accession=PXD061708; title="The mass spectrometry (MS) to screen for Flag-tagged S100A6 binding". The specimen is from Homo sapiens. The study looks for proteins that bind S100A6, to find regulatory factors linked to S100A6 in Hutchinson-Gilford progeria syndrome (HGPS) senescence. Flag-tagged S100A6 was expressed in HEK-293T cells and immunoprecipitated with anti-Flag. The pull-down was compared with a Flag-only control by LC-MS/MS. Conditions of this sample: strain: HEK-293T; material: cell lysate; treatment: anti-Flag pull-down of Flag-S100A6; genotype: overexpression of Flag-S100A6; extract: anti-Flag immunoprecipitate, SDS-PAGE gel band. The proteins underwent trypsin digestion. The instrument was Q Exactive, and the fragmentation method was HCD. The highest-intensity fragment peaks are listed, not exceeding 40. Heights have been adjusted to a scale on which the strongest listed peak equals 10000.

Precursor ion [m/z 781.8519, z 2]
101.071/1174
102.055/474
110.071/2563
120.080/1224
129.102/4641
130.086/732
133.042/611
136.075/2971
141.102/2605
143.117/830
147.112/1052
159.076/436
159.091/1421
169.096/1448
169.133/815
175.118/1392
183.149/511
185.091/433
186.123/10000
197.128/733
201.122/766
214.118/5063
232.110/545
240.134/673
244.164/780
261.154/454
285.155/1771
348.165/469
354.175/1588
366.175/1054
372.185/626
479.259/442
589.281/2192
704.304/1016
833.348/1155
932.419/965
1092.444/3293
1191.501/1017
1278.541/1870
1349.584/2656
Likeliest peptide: (cam)-GVASVC(cam)VEDWNNR [0.65]
Peaks accounted for:
101.071/1174 (unknown)
102.055/474 (imm. E)
110.071/2563 (unknown)
120.080/1224 (unknown)
129.102/4641 (unknown)
130.086/732 (unknown)
133.042/611 (imm. C(cam))
136.075/2971 (unknown)
141.102/2605 (unknown)
143.117/830 (unknown)
147.112/1052 (unknown)
159.076/436 (AS internal)
159.091/1421 (imm. W)
169.096/1448 (unknown)
169.133/815 (unknown)
175.118/1392 (y1)
183.149/511 (unknown)
185.091/433 (unknown)
186.123/10000 (a2)
197.128/733 (unknown)
201.122/766 (unknown)
214.118/5063 (b2)
232.110/545 (unknown)
240.134/673 (unknown)
244.164/780 (unknown)
261.154/454 (unknown)
285.155/1771 (b3)
348.165/469 (unknown)
354.175/1588 (b4-H2O)
366.175/1054 (unknown)
372.185/626 (b4)
479.259/442 (unknown)
589.281/2192 (y4)
704.304/1016 (y5)
833.348/1155 (y6)
932.419/965 (y7)
1092.444/3293 (y8)
1191.501/1017 (y9)
1278.541/1870 (y10)
1349.584/2656 (y11)